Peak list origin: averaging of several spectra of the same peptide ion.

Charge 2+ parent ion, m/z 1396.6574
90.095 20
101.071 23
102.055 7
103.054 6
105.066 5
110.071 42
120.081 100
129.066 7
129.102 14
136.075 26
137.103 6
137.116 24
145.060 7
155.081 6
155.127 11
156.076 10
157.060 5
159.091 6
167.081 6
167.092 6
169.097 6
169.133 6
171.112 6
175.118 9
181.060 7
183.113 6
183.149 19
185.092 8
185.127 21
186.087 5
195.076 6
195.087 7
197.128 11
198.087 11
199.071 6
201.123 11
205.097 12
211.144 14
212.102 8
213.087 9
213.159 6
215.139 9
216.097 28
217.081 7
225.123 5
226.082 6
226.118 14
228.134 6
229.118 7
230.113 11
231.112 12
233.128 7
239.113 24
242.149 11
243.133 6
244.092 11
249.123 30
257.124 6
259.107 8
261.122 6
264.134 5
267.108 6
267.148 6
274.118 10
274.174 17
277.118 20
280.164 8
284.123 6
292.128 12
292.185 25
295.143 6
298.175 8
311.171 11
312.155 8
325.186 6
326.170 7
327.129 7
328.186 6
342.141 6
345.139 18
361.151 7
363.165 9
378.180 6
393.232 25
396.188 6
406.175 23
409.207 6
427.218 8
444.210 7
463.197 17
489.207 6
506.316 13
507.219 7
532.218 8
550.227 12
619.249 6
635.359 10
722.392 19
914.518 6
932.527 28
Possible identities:
  EFFGSSQLSQFMDQNNPLSEITHK(+8): fairly high, 90%
Mods: a heavy SILAC label on K24; Formula: C116[13C]6H182N30[15N]2O41S; Theoretical neutral mass: 2791.3003 Da; Bond coverage: 8 of 23; From protein: DNA-directed RNA polymerase subunit beta (rpoB, P0A8V2); Protein positions: 504-527; Residues the ladder does not order: E1-F2, F3-N16, P17-L18
Peak annotations: immonium Q (101.071) | a1 (102.055) | immonium H (110.071) | immonium F (120.081) | y1-H2O (137.116) | y1 (155.127) | a2 (249.123) | b2-H2O (259.107) | internal-FGS-H2O (274.118) | y2-H2O (274.174) | b2 (277.118) | internal-PLS-H2O (280.164) | internal-FGS (292.128) | y2 (292.185) | internal-PLS (298.175) | internal-NPL (325.186) | internal-SQF (363.165) | y3 (393.232) | a3 (396.188) | b3-H2O (406.175) | internal-PLSE (427.218) | b4-H2O (463.197) | y4 (506.316) | b5-H2O (550.227) | y5 (635.359) | y6 (722.392) | y8-H2O (914.518) | y8 (932.527)

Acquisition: The material is from Escherichia coli. Note that fragmentation was by HCD.